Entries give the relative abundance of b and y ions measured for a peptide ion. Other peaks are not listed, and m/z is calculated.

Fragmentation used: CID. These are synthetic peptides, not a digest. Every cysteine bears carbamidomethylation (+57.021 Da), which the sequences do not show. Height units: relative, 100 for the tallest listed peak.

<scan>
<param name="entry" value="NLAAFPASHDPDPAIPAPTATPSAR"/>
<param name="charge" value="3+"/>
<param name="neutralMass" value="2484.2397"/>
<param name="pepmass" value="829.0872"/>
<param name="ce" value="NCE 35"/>
<mz>400.717 430.241 484.762 517.277 531.289 541.304 602.326 625.349 667.312 685.367 703.373 759.373 772.399 800.426 807.899 843.418 871.463 936.466 968.516 984.992 1028.510 1058.526 1236.564 1404.654 1517.738</mz>
<intensity>9 2 20 2 2 2 3 2 2 3 29 100 3 13 2 2 2 2 80 5 2 2 3 1 14</intensity>
<assignment>"y8 2+" "y4" "y10 2+" "b5" "y5" "y11 2+" "y6" "y13 2+" "b13 2+" "b7" "y7" "b15 2+" "b8" "y8" "b16 2+" "b17 2+" "y9" "y19 2+" "y10" "y20 2+" "b21 2+" "y21 2+" "b12" "b14" "b15"</assignment>
</scan>

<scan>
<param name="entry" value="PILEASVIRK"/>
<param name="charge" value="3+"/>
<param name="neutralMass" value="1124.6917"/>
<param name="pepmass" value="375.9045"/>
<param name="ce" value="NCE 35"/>
<mz>147.113 208.653 211.144 258.187 301.703 303.214 324.228 337.221 401.743 416.298 453.271 458.285 490.300 515.366 524.308 602.398 611.340 673.436</mz>
<intensity>1 2 9 5 6 3 2 17 4 21 5 100 5 40 4 3 5 5</intensity>
<assignment>"y1" "y3 2+" "b2" "y4 2+" "y5 2+" "y2" "b3" "y6 2+" "y7 2+" "y3" "b4" "y8 2+" "b9 2+" "y4" "b5" "y5" "b6" "y6"</assignment>
</scan>

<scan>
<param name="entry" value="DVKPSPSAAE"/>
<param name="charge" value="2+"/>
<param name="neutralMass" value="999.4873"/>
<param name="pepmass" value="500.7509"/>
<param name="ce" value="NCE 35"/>
<mz>148.060 215.103 219.098 290.135 343.198 356.187 377.167 391.706 393.703 427.224 440.250 443.237 474.219 527.282 561.251 624.335 658.304 711.367 782.404 786.399 853.441</mz>
<intensity>8 14 18 3 29 2 2 14 5 42 9 6 20 12 2 3 100 7 51 45 70</intensity>
<assignment>"y1" "b2" "y2" "y3" "b3" "b7 2+" "y4" "b8 2+" "y8 2+" "b9 2+" "b4" "y9 2+" "y5" "b5" "y6" "b6" "y7" "b7" "b8" "y8" "b9"</assignment>
</scan>

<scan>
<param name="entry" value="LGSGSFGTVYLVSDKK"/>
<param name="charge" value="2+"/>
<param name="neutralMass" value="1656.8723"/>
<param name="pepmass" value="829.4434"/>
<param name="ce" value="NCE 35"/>
<mz>258.145 275.208 315.166 390.235 402.198 476.279 477.267 549.267 555.314 576.335 606.288 628.848 672.364 689.419 700.875 707.336 744.391 756.391 772.901 806.404 852.483 951.551 969.468 1052.599 1082.552 1109.620 1181.620 1256.688 1268.652 1343.721 1383.679 1400.742 1511.774</mz>
<intensity>2 26 4 5 5 5 51 12 5 35 2 11 18 47 35 9 81 12 44 12 65 39 9 32 7 100 21 40 4 5 25 5 7</intensity>
<assignment>"b3" "y2" "b4" "y3" "b5" "y8 2+" "y4" "b6" "y10 2+" "y5" "b7" "y11 2+" "y12 2+" "y6" "y13 2+" "b8" "y14 2+" "b15 2+" "y15 2+" "b9" "y7" "y8" "b10" "y9" "b11" "y10" "b12" "y11" "b13" "y12" "b14" "y13" "b15"</assignment>
</scan>